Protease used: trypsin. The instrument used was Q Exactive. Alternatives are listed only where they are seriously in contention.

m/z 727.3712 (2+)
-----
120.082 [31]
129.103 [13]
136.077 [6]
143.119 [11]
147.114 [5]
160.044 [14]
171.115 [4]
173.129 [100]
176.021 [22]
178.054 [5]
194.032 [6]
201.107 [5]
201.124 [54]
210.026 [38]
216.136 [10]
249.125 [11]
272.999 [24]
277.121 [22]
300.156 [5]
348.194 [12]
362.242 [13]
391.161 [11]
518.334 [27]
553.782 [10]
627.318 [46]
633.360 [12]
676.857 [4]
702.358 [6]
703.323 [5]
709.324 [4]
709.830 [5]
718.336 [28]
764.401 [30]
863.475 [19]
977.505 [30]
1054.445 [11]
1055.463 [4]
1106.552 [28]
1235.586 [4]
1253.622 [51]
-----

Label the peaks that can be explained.
- y(1), 147.114
- y(3), 362.242
- y(5), 518.334
- y(6), 633.360
- y(7), 764.401
- y(8), 863.475
- y(9), 977.505
- y(10), 1106.552
- y(10)(2+), 553.782
- y(11), 1253.622
- y(11)(2+), 627.318
- y(12)(2+), 676.857
- b(2), 201.124
- b(3), 348.194
- y(1)-18, 129.103
- a(2), 173.129
- internal-SK, 216.136
- internal-FE-28, 249.125
- internal-FE, 277.121
- internal-FEN, 391.161
- imm. F, 120.082

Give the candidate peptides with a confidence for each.
* TVFENVMDGVSKK: 99%

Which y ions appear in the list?
y1, y3, y5, y6, y7, y8, y9, y10, y11 and y12.